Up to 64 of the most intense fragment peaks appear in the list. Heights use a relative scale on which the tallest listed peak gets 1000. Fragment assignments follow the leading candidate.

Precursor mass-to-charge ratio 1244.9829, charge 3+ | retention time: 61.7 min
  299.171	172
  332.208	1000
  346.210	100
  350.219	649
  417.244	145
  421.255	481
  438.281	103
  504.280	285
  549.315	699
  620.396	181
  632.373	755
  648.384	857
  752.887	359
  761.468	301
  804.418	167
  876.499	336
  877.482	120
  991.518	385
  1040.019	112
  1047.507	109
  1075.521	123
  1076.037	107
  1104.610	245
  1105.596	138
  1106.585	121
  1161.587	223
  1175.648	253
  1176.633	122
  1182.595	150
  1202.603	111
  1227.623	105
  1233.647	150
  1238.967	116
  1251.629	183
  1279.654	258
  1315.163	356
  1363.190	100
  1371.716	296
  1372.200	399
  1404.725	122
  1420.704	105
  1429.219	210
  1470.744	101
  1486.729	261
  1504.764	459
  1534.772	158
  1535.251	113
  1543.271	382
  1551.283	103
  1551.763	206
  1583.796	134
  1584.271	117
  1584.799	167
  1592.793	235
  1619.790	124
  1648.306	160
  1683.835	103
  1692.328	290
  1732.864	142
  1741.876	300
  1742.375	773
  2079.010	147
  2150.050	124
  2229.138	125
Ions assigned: 346.21: y3; 417.24: y4; 504.28: y5; 632.37: y6; 804.42: y8; 1047.51: y11; 1504.76: y15; 752.89: y15(2+); 1619.79: y16; 1732.86: y17; 2079.01: y21; 1040.02: y21(2+); 2150.05: y22; 1075.52: y22(2+); 1182.60: y24(2+); 1279.65: y26(2+); 1315.16: y27(2+); 1371.72: y28(2+); 1429.22: y29(2+); 1486.73: y30(2+); 1543.27: y31(2+); 1592.79: y32(2+); 1692.33: y34(2+); 1741.88: y35(2+); 1161.59: y35(3+); 350.22: b3; 421.26: b4; 549.32: b5; 648.38: b6; 761.47: b7; 876.50: b8; 991.52: b9; 1104.61: b10; 1175.65: b11; 1470.74: b14; 2229.14: b22; 1372.20: b27(2+); 1551.28: b31(2+); 1420.70: y29-NH3(2+); 1534.77: y31-NH3(2+); 1583.80: y32-H2O(2+); 1584.27: y32-NH3(2+); 1648.31: y33-NH3(2+); 1683.84: y34-NH3(2+); 332.21: b3-H2O; 1106.59: b22-NH3(2+); 1363.19: b27-H2O(2+); 1238.97: precursor-H2O(3+); 299.17: int. VAQ; 1742.38: y35(2+) isotope
Ranking: {"HIVAQVIDDIAGHTLASASTLDTSIRGGEGDKSAQAK": "very strong"}
Modifications: none
Error: +5.1 ppm
Share of listed intensity explained: 88%
Cleavages seen: 24 of 36
Protein match: Large ribosomal subunit protein uL18 (rplR, A0ABY6IA56)
Order not fixed by the main ion series: H1-I2, G12-H13, S17-T20, T23-R26, G28-E29, G30-D31, Q35-K37

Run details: In terms of species, the sample is from Streptomyces peucetius subsp. caesius. Peptides were generated by digestion with trypsin. Setup: Q Exactive HF, HCD.